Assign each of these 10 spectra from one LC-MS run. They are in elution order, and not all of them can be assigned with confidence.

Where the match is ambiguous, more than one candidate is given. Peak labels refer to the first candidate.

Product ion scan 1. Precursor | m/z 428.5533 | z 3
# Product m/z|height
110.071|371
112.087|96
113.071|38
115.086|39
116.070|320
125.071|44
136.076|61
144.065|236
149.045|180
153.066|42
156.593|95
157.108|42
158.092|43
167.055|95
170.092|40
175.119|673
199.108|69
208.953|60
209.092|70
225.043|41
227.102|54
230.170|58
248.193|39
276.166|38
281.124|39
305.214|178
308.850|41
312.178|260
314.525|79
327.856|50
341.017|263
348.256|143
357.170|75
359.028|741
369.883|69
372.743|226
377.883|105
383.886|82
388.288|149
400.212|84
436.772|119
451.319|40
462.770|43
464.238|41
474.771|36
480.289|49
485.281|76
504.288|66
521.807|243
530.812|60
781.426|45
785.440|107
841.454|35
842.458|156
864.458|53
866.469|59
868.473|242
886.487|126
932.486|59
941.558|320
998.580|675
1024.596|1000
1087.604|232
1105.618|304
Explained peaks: 110.071 -> imm H, 112.087 -> imm R-NH3, 116.070 -> a1, 144.065 -> b1, 156.593 -> y2²⁺, 157.108 -> y1-H2O, 158.092 -> y1-NH3, 175.119 -> y1, 227.102 -> b2-H3PO4, 305.214 -> tag ion, 312.178 -> y2, 372.743 -> y3²⁺, 436.772 -> y4²⁺, 480.289 -> y5²⁺, 521.807 -> y6-H3PO4²⁺, 941.558 -> y5-H2O
Possible sequences:
1. (+42.01)-TT(+79.97)SQK(+304.21)HR, 70%
2. (+42.01)-TTS(+79.97)QK(+304.21)HR, 20%
3. (+42.01)-T(+79.97)TSQK(+304.21)HR, 5%
Too few site-determining ions to place the modification firmly.

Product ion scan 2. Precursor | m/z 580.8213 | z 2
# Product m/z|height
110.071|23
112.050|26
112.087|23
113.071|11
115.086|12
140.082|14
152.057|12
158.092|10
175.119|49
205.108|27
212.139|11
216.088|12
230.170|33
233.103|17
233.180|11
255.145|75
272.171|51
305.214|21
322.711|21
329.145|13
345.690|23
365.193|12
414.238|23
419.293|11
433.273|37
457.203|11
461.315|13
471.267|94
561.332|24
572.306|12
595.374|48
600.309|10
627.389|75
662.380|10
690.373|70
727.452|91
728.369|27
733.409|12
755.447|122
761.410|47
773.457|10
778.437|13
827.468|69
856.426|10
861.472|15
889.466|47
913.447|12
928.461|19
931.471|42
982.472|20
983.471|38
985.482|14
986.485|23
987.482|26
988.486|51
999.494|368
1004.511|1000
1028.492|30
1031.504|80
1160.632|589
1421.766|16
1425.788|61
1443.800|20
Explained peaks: 112.087 -> imm R-NH3, 158.092 -> y1-NH3, 175.119 -> y1, 255.145 -> y2-NH3, 272.171 -> y2, 305.214 -> tag ion, 433.273 -> b1, 471.267 -> y4, 561.332 -> b2, 572.306 -> parent-NH3²⁺, 600.309 -> y5, 662.380 -> a3, 690.373 -> b3, 728.369 -> y6, 761.410 -> b4, 861.472 -> a5, 889.466 -> b5, 1160.632 -> parent
Possible sequences:
1. (+304.21)-QQEAQPR, 90%
Modifications: a TMTpro tag on the N-terminus; Precursor error: +0.9 ppm; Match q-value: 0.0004

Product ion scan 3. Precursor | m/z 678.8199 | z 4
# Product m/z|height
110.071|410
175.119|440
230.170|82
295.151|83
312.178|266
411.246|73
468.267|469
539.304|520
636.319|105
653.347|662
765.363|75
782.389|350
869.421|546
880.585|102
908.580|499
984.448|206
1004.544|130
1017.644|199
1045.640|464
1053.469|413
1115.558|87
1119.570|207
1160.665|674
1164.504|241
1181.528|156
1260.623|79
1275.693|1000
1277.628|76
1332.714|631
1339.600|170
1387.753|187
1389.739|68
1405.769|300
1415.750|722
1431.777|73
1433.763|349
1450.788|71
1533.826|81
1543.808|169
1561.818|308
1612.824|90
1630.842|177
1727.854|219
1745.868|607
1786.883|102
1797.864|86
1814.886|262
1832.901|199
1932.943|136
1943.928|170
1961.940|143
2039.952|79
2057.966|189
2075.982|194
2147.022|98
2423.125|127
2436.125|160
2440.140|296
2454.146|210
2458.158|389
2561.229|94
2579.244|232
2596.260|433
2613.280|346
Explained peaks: 110.071 -> imm H, 175.119 -> y1, 295.151 -> y2-NH3, 312.178 -> y2, 411.246 -> y3, 468.267 -> y4, 539.304 -> y5, 636.319 -> y6-NH3, 653.347 -> y6, 765.363 -> y7-NH3, 782.389 -> y7, 869.421 -> y8, 880.585 -> a3, 908.580 -> b3, 984.448 -> y9, 1017.644 -> a4, 1045.640 -> b4, 1053.469 -> y10-H3PO4, 1160.665 -> b5, 1181.528 -> y11-H3PO4, 1275.693 -> b6, 1332.714 -> b7, 1339.600 -> y13-H3PO4, 1405.769 -> a8, 1415.750 -> b8-H2O, 1433.763 -> b8, 1533.826 -> a9, 1543.808 -> b9-H2O, 1561.818 -> b9, 1630.842 -> b10-H3PO4, 1745.868 -> b11-H3PO4, 1832.901 -> b12-H3PO4, 1961.940 -> b13-H3PO4, 2075.982 -> b14-H3PO4, 2147.022 -> b15-H3PO4
Possible sequences:
1. (+304.21)-GNK(+304.21)HDDGTQS(+79.97)DSENAGVHR, 99%
Modifications: a TMTpro tag on the N-terminus, a TMTpro tag on K3 and phosphorylation on S10; Precursor error: -1.5 ppm; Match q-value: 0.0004

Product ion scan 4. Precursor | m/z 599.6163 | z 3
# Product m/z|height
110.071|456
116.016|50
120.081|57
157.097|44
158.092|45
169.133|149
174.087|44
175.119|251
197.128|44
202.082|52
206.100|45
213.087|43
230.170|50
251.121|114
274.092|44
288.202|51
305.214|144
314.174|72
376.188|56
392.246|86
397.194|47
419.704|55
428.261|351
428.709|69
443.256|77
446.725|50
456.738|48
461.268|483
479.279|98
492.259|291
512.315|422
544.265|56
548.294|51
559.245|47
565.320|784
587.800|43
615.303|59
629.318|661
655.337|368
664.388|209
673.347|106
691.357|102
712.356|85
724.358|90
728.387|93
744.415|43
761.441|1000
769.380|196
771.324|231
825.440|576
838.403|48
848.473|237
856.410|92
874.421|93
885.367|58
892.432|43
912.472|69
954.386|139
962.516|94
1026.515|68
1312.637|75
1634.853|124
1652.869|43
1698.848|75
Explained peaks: 110.071 -> imm H, 158.092 -> y1-NH3, 175.119 -> y1, 288.202 -> y2, 305.214 -> tag ion, 392.246 -> b1, 428.261 -> y4-CH4SO, 456.738 -> y8²⁺, 461.268 -> b2-H3PO4, 492.259 -> y4, 559.245 -> b2, 565.320 -> y5-CH4SO, 629.318 -> y5, 664.388 -> y6-CH4SO, 673.347 -> b4-H3PO4, 728.387 -> y6, 761.441 -> y7-CH4SO, 771.324 -> b4, 825.440 -> y7, 848.473 -> y8-CH4SO, 874.421 -> b6-H3PO4, 885.367 -> b5, 912.472 -> y8, 954.386 -> b6-H2O, 962.516 -> y9-CH4SO, 1026.515 -> y9
Possible sequences:
1. (+304.21)-SS(+79.97)PDNSPVHGM(+15.99)LR, 99%
Modifications: a TMTpro tag on the N-terminus, phosphorylation on S2 and oxidation on M11; Precursor error: +1.2 ppm; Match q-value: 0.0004

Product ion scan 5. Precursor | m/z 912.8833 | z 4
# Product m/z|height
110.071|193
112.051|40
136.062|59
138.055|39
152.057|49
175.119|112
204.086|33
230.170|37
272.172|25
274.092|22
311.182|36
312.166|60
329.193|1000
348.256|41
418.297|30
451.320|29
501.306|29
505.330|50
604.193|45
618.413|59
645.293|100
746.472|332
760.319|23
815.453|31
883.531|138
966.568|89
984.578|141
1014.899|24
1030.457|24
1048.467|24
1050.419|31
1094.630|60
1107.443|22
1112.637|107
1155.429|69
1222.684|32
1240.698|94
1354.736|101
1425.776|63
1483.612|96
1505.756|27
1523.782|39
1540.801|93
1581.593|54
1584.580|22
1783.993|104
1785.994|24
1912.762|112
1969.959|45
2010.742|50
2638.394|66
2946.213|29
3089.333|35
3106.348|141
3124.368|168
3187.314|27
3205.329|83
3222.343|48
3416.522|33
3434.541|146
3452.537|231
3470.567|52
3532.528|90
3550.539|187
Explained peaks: 110.071 -> imm H, 175.119 -> y1, 311.182 -> y3-H2O, 312.166 -> y3-NH3, 329.193 -> y3, 418.297 -> b1, 505.330 -> b2, 618.413 -> b3, 645.293 -> y7, 746.472 -> b4, 760.319 -> y8, 883.531 -> b5, 966.568 -> b6-H2O, 984.578 -> b6, 1094.630 -> b7-H2O, 1107.443 -> b27³⁺, 1112.637 -> b7, 1222.684 -> b8-H2O, 1240.698 -> b8, 1354.736 -> b9, 1425.776 -> b10, 1523.782 -> b11-NH3, 1540.801 -> b11, 1581.593 -> y15-H3PO4, 1969.959 -> b15, 2010.742 -> y19-H3PO4, 3187.314 -> b26-H2O, 3222.343 -> b27-H3PO4
Possible sequences:
1. (+304.21)-LSLQHTQQNADGQEDGES(+79.97)ERNS(+79.97)DGSGDPGR, 99%
Modifications: a TMTpro tag on the N-terminus, phosphorylation on S18 and phosphorylation on S22; Precursor error: -1.2 ppm; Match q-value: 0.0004

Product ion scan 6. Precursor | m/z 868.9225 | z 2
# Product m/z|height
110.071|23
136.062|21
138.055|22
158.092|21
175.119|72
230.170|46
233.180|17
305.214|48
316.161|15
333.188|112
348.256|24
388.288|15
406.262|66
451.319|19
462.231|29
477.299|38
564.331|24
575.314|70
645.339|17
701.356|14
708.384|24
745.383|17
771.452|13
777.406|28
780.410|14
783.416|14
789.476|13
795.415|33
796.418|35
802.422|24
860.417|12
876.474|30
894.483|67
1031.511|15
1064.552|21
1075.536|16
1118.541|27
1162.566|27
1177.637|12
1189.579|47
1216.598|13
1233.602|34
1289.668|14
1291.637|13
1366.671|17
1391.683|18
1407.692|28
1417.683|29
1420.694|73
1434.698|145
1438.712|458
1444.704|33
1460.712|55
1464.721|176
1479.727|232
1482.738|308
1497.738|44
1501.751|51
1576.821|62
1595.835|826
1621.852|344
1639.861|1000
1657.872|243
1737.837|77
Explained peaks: 158.092 -> y1-NH3, 175.119 -> y1, 305.214 -> tag ion, 316.161 -> y3-NH3, 333.188 -> y3, 406.262 -> b1, 462.231 -> y4, 477.299 -> b2, 564.331 -> b3, 575.314 -> y5, 708.384 -> b5, 745.383 -> y7-H3PO4, 777.406 -> b6-H2O, 795.415 -> b6, 860.417 -> parent-NH3²⁺, 876.474 -> b7-H2O, 894.483 -> b7, 1064.552 -> b9-H3PO4, 1075.536 -> y11-H3PO4, 1162.566 -> y12-H3PO4, 1177.637 -> b10-H3PO4, 1233.602 -> y13-H3PO4
Possible sequences:
1. (+304.21)-TASGSSVTS(+79.97)LEGTR, 75%
2. (+304.21)-TASGSSVT(+79.97)SLEGTR, 25%
Too few site-determining ions to place the modification firmly.

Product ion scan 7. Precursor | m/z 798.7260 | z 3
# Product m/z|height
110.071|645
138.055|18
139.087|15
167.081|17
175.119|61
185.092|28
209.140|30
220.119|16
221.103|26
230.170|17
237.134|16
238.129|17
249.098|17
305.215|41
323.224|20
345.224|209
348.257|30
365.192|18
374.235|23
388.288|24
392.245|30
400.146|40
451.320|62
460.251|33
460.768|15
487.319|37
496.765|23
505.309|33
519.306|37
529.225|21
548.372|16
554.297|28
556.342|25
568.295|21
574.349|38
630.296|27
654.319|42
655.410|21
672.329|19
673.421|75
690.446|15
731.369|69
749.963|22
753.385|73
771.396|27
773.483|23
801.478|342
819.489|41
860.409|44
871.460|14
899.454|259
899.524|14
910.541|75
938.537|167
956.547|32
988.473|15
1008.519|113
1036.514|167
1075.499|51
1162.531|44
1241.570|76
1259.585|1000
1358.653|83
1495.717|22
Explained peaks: 110.071 -> imm H, 167.081 -> internal PS-H2O, 175.119 -> y1, 185.092 -> internal PS, 209.140 -> internal HV-CO, 237.134 -> internal HV, 305.215 -> tag ion, 345.224 -> y3, 365.192 -> internal VQH, 460.251 -> y4, 487.319 -> b2-H3PO4, 519.306 -> b7-H3PO4²⁺, 529.225 -> internal PSSQE, 568.295 -> b7²⁺, 574.349 -> b3-H3PO4, 630.296 -> y12²⁺, 654.319 -> b3-H2O, 672.329 -> b3, 673.421 -> b4-H3PO4, 731.369 -> y7, 753.385 -> b4-H2O, 771.396 -> b4, 801.478 -> b5-H3PO4, 860.409 -> y8, 871.460 -> a5, 899.454 -> b5, 938.537 -> b6-H3PO4, 988.473 -> y9, 1008.519 -> a6, 1036.514 -> b6, 1075.499 -> y10, 1162.531 -> y11, 1241.570 -> y12-H2O, 1259.585 -> y12, 1358.653 -> y13, 1495.717 -> y14
Possible sequences:
1. (+304.21)-S(+79.97)LSVQHVPSSQEAAEDGIR, 90%
2. (+304.21)-SLS(+79.97)VQHVPSSQEAAEDGIR, 10%
Too few site-determining ions to place the modification firmly.
Modifications: a TMTpro tag on the N-terminus and phosphorylation on S1; Precursor error: +0.5 ppm

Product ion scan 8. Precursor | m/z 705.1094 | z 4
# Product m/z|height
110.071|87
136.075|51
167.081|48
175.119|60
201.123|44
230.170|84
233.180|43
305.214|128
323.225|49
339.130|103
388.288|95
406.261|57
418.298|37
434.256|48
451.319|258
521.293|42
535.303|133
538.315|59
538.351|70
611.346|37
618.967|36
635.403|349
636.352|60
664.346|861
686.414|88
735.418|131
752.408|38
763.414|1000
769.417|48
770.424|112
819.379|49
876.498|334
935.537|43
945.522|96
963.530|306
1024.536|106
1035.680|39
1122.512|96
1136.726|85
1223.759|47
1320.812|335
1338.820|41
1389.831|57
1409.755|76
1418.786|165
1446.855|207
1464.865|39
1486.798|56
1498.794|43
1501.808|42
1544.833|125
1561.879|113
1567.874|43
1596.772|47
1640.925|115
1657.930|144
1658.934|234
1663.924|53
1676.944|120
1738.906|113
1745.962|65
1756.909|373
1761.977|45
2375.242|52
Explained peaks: 201.123 -> internal LS, 305.214 -> tag ion, 406.261 -> b1, 451.319 -> y1, 535.303 -> b2, 538.351 -> y2, 618.967 -> y11³⁺, 635.403 -> y3, 636.352 -> a3, 664.346 -> b3, 735.418 -> a4, 763.414 -> b4, 876.498 -> b5, 935.537 -> a6, 945.522 -> b6-H2O, 963.530 -> b6, 1136.726 -> y5-H3PO4, 1223.759 -> y6-H3PO4, 1320.812 -> y7-H3PO4, 1418.786 -> y7, 1544.833 -> y9-H3PO4, 1756.909 -> y11-H3PO4
Possible sequences:
1. (+304.21)-TEEVLSPDGS(+79.97)PSK(+304.21)S(+79.97)PSK(+304.21), 85%
2. (+304.21)-TEEVLS(+79.97)PDGSPSK(+304.21)S(+79.97)PSK(+304.21), 5%
Too few site-determining ions to place the modification firmly.
Modifications: a TMTpro tag on the N-terminus, phosphorylation on S10, a TMTpro tag on K13, phosphorylation on S14 and a TMTpro tag on K17; Precursor error: +0.6 ppm; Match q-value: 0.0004

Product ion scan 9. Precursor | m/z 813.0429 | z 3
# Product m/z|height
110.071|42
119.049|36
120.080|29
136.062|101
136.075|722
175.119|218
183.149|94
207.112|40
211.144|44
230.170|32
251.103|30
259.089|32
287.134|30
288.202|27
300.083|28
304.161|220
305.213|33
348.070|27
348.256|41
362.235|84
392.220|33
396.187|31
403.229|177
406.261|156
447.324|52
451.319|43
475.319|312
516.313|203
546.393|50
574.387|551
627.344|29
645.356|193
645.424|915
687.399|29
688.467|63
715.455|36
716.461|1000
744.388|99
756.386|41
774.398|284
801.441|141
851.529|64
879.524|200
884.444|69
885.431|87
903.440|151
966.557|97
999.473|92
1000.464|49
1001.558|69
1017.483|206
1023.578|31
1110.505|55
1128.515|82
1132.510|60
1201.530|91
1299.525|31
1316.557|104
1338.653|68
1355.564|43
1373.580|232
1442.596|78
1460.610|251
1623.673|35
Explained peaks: 136.075 -> imm Y, 175.119 -> y1, 251.103 -> internal YS, 287.134 -> y2-NH3, 304.161 -> y2, 305.213 -> tag ion, 362.235 -> b1, 403.229 -> y3, 447.324 -> a2, 475.319 -> b2, 516.313 -> y4, 546.393 -> a3, 574.387 -> b3, 627.344 -> y5-H2O, 645.356 -> y5, 645.424 -> b4, 688.467 -> a5, 716.461 -> b5, 756.386 -> y6-H2O, 774.398 -> y6, 851.529 -> a6, 879.524 -> b6, 885.431 -> y7-H2O, 903.440 -> y7, 966.557 -> b7, 999.473 -> y8-H2O, 1000.464 -> y8-NH3, 1017.483 -> y8, 1023.578 -> b8, 1132.510 -> y9, 1201.530 -> y10-H3PO4, 1316.557 -> y11-H3PO4, 1373.580 -> y12-H3PO4, 1460.610 -> y13-H3PO4, 1623.673 -> y14-H3PO4
Possible sequences:
1. (+304.21)-GLVAAYSGDS(+79.97)DNEEELVER, 99%
Modifications: a TMTpro tag on the N-terminus and phosphorylation on S10; Precursor error: +2.1 ppm; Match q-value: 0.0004

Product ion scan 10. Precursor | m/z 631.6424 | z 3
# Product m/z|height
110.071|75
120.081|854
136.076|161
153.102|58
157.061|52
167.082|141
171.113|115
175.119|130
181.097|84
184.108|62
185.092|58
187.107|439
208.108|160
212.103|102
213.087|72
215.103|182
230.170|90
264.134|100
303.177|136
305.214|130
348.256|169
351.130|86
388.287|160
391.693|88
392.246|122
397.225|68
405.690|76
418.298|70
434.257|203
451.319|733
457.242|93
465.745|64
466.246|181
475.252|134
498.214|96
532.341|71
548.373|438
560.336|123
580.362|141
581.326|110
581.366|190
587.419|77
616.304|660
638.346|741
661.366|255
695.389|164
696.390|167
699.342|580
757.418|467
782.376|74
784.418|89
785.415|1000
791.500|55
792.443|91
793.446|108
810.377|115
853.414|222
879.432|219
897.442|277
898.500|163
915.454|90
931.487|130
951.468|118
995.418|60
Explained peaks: 120.081 -> imm F, 175.119 -> y1, 303.177 -> y2, 305.214 -> tag ion, 434.257 -> b1, 498.214 -> y8²⁺, 581.326 -> b2, 616.304 -> y5, 638.346 -> b3, 699.342 -> y6-H3PO4, 757.418 -> a4, 785.415 -> b4, 897.442 -> y8-H3PO4, 898.500 -> b5, 995.418 -> y8
Possible sequences:
1. (+304.21)-EFGFLPTT(+79.97)PSEQR, 98%
Modifications: a TMTpro tag on the N-terminus and phosphorylation on T8; Precursor error: +0.6 ppm

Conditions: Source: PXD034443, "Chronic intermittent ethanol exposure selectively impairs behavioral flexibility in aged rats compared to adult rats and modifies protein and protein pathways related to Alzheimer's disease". The biological source of the sample is Rattus norvegicus. The sample: material: hippocampus; time: aged (70 weeks old at start); extract: phosphopeptide enrichment; tmt mix: ethanol gavage and water gavage rats; fraction: 4. Protease: trypsin. Mass spectrometer used: Q Exactive HF.